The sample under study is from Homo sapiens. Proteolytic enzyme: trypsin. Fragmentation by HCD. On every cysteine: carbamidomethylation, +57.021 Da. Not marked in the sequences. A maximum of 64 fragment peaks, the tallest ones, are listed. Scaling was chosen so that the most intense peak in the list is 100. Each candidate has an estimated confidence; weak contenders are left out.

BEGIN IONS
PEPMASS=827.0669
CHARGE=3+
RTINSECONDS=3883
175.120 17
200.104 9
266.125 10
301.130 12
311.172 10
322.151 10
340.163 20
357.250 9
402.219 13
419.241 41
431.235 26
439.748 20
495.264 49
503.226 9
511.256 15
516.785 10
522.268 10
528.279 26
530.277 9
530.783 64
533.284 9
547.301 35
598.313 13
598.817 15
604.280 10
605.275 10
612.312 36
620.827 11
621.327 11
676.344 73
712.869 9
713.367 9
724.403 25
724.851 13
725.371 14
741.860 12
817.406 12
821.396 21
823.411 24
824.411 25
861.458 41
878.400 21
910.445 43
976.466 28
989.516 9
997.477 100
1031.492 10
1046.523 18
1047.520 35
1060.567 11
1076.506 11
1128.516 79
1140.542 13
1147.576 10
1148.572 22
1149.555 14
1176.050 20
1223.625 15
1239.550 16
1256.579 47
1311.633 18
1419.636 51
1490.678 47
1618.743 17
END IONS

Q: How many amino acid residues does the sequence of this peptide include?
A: A total of 21 residues.

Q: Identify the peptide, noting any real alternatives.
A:
* KAEAQPVHQAYQMSSFEQPFR - 99%

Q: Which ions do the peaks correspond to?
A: {"175.12": "y1", "200.10": "int. AQ", "266.13": "int. HQ", "311.17": "b3-H2O", "402.22": "y3-NH3", "419.24": "y3", "431.24": "b8^2", "495.26": "b9^2", "511.26": "b5-NH3", "522.27": "b10-NH3^2", "528.28": "b5", "530.28": "y4-NH3", "530.78": "b10^2", "533.28": "int. PVHQA", "547.30": "y4", "612.31": "b11^2", "676.34": "y5", "724.40": "b7", "741.86": "b13^2", "821.40": "precursor-NH3^3", "823.41": "y6", "861.46": "b8", "878.40": "y14^2", "910.45": "y7", "976.47": "y16^2", "989.52": "b9", "997.48": "y8", "1031.49": "y17-H2O^2", "1060.57": "b10", "1128.52": "y9", "1140.54": "y19^2", "1176.05": "y20^2", "1223.63": "b11", "1239.55": "y10-NH3", "1256.58": "y10", "1419.64": "y11", "1490.68": "y12", "1618.74": "y13"}